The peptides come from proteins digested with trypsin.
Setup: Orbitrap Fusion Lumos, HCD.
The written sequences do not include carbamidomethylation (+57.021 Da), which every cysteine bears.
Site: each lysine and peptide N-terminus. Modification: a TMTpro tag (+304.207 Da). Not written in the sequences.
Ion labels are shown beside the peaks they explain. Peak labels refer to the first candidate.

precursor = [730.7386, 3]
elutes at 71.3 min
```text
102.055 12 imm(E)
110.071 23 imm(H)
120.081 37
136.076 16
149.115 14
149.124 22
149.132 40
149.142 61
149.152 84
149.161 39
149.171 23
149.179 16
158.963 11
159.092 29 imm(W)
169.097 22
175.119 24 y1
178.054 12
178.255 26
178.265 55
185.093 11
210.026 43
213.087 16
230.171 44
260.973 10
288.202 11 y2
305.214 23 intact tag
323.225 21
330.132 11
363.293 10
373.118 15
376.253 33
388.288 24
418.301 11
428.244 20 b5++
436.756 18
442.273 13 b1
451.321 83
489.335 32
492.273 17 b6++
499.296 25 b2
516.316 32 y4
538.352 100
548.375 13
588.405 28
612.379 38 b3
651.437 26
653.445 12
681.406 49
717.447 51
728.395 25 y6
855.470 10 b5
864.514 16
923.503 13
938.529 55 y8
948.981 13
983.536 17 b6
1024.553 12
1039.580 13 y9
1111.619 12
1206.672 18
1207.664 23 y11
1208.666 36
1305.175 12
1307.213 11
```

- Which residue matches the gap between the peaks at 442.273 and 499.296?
  Spacing 57.023 -> glycine (G), residue mass 57.021.

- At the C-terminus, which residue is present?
  Arginine, symbol R.

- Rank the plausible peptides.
  - HGLWGQPATPLPDVELR [near certain, 99%]
Probable co-eluting peptide: ALVEFTNSPDCLSK, charge 3, m/z 730.40; its peaks: y1 = 451.32, b2 = 489.34, y2 = 538.35, b3 = 588.41, y3 = 651.44, b4 = 717.45, b5 = 864.51